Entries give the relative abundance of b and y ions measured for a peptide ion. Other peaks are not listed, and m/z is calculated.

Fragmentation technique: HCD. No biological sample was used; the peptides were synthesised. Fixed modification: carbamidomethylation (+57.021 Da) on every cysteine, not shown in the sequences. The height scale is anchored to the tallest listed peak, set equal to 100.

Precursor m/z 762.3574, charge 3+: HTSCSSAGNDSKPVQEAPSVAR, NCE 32
(175.119, 7%) [y1]
(239.114, 27%) [b2]
(246.156, 2%) [y2]
(265.158, 1%) [y5++]
(326.146, 2%) [b3]
(345.224, 1%) [y3]
(429.227, 2%) [y8++]
(486.177, 4%) [b4]
(509.188, 2%) [b10++]
(527.288, 21%) [y10++]
(529.309, 22%) [y5]
(573.209, 3%) [b5]
(591.336, 6%) [y11++]
(600.346, 21%) [y6]
(634.852, 10%) [y12++]
(660.241, 3%) [b6]
(665.278, 2%) [b13++]
(714.812, 1%) [b14++]
(729.389, 19%) [y7]
(731.278, 7%) [b7]
(749.386, 1%) [y14++]
(777.897, 4%) [y15++]
(788.299, 4%) [b8]
(813.416, 3%) [y16++]
(856.932, 4%) [y17++]
(857.448, 30%) [y8]
(878.881, 1%) [b17++]
(900.448, 5%) [y18++]
(902.342, 5%) [b9]
(956.516, 11%) [y9]
(980.463, 5%) [y19++]
(1017.369, 17%) [b10]
(1023.979, 19%) [y20++]
(1053.569, 100%) [y10]
(1074.503, 12%) [y21++]
(1104.401, 15%) [b11]
(1232.496, 8%) [b12]
(1268.696, 4%) [y12]
(1554.787, 1%) [y15]

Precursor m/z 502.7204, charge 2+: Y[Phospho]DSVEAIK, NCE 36
(147.113, 100%) [y1]
(260.197, 48%) [y2]
(331.234, 50%) [y3]
(359.064, 22%) [b2]
(446.096, 16%) [b3]
(460.277, 53%) [y4]
(559.345, 18%) [y5]
(646.377, 62%) [y6]
(761.404, 29%) [y7]

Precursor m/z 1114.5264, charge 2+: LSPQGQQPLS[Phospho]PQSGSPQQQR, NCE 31
(175.119, 11%) [y1]
(303.178, 9%) [y2]
(426.235, 4%) [b4]
(431.236, 10%) [y3]
(556.776, 3%) [y10++]
(611.315, 9%) [b6]
(656.347, 61%) [y5]
(739.373, 33%) [b7]
(743.379, 13%) [y6]
(745.343, 10%) [y13++]
(800.401, 30%) [y7]
(836.426, 5%) [b8]
(887.433, 31%) [y8]
(949.510, 6%) [b9]
(1014.468, 33%) [y18++]
(1015.492, 8%) [y9]
(1057.984, 3%) [y19++]
(1112.544, 100%) [y10]
(1279.543, 7%) [y11]
(1489.679, 33%) [y13]

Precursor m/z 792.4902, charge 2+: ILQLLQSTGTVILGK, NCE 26
(147.113, 5%) [y1]
(204.134, 39%) [y2]
(227.175, 24%) [b2]
(317.218, 36%) [y3]
(355.234, 95%) [b3]
(430.302, 23%) [y4]
(468.318, 64%) [b4]
(502.293, 2%) [y10++]
(529.371, 6%) [y5]
(581.402, 38%) [b5]
(615.377, 1%) [y12++]
(630.419, 4%) [y6]
(679.406, 43%) [y13++]
(687.440, 22%) [y7]
(709.461, 19%) [b6]
(735.948, 7%) [y14++]
(788.488, 27%) [y8]
(796.493, 6%) [b7]
(875.520, 74%) [y9]
(897.540, 3%) [b8]
(954.562, 1%) [b9]
(1003.578, 100%) [y10]
(1055.609, 2%) [b10]
(1116.662, 74%) [y11]
(1154.678, 5%) [b11]
(1229.746, 43%) [y12]
(1267.762, 8%) [b12]
(1357.805, 12%) [y13]
(1380.846, 5%) [b13]
(1470.889, 1%) [y14]

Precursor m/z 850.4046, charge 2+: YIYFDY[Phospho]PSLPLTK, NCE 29
(147.113, 4%) [y1]
(248.160, 12%) [y2]
(277.155, 85%) [b2]
(361.245, 3%) [y3]
(440.218, 24%) [b3]
(458.297, 100%) [y4]
(557.265, 4%) [y9++]
(571.381, 6%) [y5]
(587.286, 2%) [b4]
(630.799, 20%) [y10++]
(658.413, 3%) [y6]
(702.313, 3%) [b5]
(712.331, 22%) [y11++]
(755.466, 79%) [y7]
(945.343, 3%) [b6]
(998.496, 28%) [y8]
(1113.523, 60%) [y9]
(1260.591, 55%) [y10]
(1423.655, 48%) [y11]

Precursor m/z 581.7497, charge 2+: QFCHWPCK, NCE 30
(147.113, 21%) [y1]
(276.134, 5%) [b2]
(307.143, 30%) [y2]
(364.171, 4%) [y5++]
(404.196, 100%) [y3]
(436.165, 3%) [b3]
(444.186, 11%) [y6++]
(508.697, 6%) [b7++]
(517.720, 10%) [y7++]
(590.276, 40%) [y4]
(727.334, 11%) [y5]
(759.303, 9%) [b5]
(887.365, 21%) [y6]
(1034.433, 4%) [y7]

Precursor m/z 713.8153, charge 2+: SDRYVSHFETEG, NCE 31
(205.082, 3%) [y2]
(306.130, 13%) [y3]
(359.167, 8%) [b3]
(360.153, 3%) [y6++]
(423.199, 51%) [b7++]
(435.172, 5%) [y4]
(496.733, 41%) [b8++]
(561.254, 100%) [b9++]
(582.241, 4%) [y5]
(611.778, 41%) [b10++]
(612.786, 4%) [y10++]
(621.299, 20%) [b5]
(676.299, 30%) [b11++]
(708.331, 18%) [b6]
(719.299, 5%) [y6]
(806.332, 6%) [y7]
(845.390, 53%) [b7]
(992.458, 14%) [b8]
(1121.501, 11%) [b9]

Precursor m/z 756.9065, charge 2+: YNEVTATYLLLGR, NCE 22
(175.119, 2%) [y1]
(232.140, 23%) [y2]
(278.114, 37%) [b2]
(345.224, 18%) [y3]
(407.156, 56%) [b3]
(458.309, 16%) [y4]
(506.225, 36%) [b4]
(571.393, 14%) [y5]
(607.272, 8%) [b5]
(618.353, 2%) [y11++]
(675.375, 2%) [y12++]
(678.309, 8%) [b6]
(734.456, 21%) [y6]
(779.357, 4%) [b7]
(835.504, 33%) [y7]
(906.541, 34%) [y8]
(942.420, 2%) [b8]
(1007.588, 100%) [y9]
(1055.504, 4%) [b9]
(1106.657, 32%) [y10]
(1168.589, 4%) [b10]
(1235.699, 24%) [y11]
(1281.672, 4%) [b11]
(1349.742, 2%) [y12]